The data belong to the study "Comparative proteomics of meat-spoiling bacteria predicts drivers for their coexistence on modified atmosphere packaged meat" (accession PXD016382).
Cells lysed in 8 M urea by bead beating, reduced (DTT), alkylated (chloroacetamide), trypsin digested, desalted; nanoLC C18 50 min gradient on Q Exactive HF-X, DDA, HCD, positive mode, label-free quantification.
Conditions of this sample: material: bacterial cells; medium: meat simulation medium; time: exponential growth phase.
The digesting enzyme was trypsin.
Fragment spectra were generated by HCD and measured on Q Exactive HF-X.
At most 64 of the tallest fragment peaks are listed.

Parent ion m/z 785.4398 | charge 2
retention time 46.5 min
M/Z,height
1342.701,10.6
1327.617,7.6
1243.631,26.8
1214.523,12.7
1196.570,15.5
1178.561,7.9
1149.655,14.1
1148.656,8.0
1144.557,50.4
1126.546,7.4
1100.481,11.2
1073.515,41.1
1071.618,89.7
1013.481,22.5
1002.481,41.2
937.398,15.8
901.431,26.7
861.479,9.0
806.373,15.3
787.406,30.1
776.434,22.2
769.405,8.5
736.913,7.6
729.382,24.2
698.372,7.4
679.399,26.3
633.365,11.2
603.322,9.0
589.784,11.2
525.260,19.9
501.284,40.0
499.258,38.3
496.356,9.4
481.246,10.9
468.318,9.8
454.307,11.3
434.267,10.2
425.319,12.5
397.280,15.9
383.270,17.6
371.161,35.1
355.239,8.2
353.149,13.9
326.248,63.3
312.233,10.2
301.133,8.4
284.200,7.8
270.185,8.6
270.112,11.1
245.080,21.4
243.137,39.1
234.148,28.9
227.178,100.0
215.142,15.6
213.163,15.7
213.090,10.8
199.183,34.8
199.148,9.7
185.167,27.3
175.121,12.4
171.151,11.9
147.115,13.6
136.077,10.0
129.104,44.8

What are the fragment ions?
y_10 (1071.618); y_1-H2O (129.104); b_5 (499.258); b_4 (371.161); y_2 (234.148); y_13 2+ (679.399); precursor-H2O 2+ (776.434); b_4-H2O (353.149); y_1 (147.115); y_6 (633.365); b_3 (270.112); b_5-H2O (481.246); b_2 (213.090); y_4 (434.267); y_8 (861.479); b_12-H2O 2+ (603.322); y_14 2+ (736.913)

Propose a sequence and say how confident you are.
PDGTKPIEVAQSISK
Confidence: high
Next best: nothing close